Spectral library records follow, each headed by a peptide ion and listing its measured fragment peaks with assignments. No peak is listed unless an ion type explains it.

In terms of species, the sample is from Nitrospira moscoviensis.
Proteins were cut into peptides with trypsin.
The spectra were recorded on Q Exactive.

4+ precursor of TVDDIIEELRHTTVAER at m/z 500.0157
158.092 5 y1-NH3
171.113 3 internal VA
173.129 100 a2
175.120 30 y1
201.124 22 b2
203.067 5 internal DD-CO
215.139 5 internal IE-CO
229.117 3 internal DI
231.062 15 internal DD
243.134 3 internal IE
316.152 7 b3
330.131 4 internal VDD
344.145 11 internal DDI
375.198 4 y3
474.274 7 y4
485.266 5 y8(2+)
528.279 3 internal EELR
541.809 11 y9(2+)
575.317 5 y5
606.330 8 y10(2+)
661.848 5 y11-H2O(2+)
662.348 7 y11-NH3(2+)
670.849 24 y11(2+)
676.370 7 y6
718.389 6 y12-H2O(2+)
727.391 29 y12(2+)
783.936 3 y13(2+)
813.428 7 y7
Confidence: 0.99